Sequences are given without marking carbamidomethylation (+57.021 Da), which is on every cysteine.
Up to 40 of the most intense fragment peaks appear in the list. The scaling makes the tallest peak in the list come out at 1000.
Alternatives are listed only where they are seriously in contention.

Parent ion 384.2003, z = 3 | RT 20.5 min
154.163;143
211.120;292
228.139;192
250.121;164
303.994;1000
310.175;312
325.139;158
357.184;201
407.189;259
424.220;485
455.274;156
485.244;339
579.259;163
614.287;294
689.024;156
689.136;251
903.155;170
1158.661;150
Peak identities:
211.120,b2-NH3
310.175,y2
357.184,b3
407.189,y3-NH3
424.220,y3
485.244,b4
614.287,b5
Likeliest peptide: AREQELNYK
Probability: 99%
Elemental formula: C49H79N15O17 | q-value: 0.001 | Species: Danio rerio | Precursor neutral mass: 1149.579 Da

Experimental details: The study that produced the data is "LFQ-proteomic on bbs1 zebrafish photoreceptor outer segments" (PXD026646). The sample was obtained from Danio rerio. Sample details: material: photoreceptor outer segments (retina); genotype: bbs1 knockout; time: adult, 5 months; extract: sucrose gradient enriched outer segments. The enzyme used for digestion was trypsin. Acquired on Q Exactive HF with HCD.